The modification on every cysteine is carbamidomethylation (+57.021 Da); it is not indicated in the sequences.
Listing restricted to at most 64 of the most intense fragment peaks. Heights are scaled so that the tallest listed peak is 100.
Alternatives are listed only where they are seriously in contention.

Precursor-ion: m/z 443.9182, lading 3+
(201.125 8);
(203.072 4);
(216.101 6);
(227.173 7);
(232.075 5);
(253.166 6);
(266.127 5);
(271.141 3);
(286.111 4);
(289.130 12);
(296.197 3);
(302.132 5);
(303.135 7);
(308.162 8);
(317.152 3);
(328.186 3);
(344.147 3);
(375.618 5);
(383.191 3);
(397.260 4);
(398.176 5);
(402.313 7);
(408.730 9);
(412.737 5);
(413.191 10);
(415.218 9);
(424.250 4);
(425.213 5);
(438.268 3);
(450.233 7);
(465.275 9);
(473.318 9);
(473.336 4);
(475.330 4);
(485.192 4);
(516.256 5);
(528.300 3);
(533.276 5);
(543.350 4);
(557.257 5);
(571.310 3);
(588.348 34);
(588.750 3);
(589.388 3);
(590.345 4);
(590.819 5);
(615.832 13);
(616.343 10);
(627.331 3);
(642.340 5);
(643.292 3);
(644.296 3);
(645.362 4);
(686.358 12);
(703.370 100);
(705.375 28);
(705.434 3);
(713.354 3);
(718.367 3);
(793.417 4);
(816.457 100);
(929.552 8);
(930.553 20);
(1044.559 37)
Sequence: VSVDLIDDAVKR (99%)
Modified residues: none
Chemical formula: C57H100N16O20
Monoisotopic mass: 1328.7300 Da
Backbone bonds with an ion: 7 of 11
What each peak is: 816.457 -> y7 | 703.370 -> y6 | 1044.559 -> y9 | 588.348 -> y5 | 615.832 -> y11^2+ | 686.358 -> y6-NH3 | 408.730 -> y7^2+ | 465.275 -> y8^2+ | 473.318 -> y4 | 415.218 -> internal SVDL | 929.552 -> y8 | 227.173 -> internal LI | 302.132 -> internal SVD | 571.310 -> y5-NH3 | 328.186 -> internal VDL | 344.147 -> internal IDD | 383.191 -> b4-H2O

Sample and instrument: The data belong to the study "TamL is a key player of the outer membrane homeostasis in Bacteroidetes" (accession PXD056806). Sampled organism(s): Flavobacterium johnsoniae. Sample conditions: medium: CYE medium. Cleavage enzyme: trypsin. MS/MS acquired on timsTOF Pro.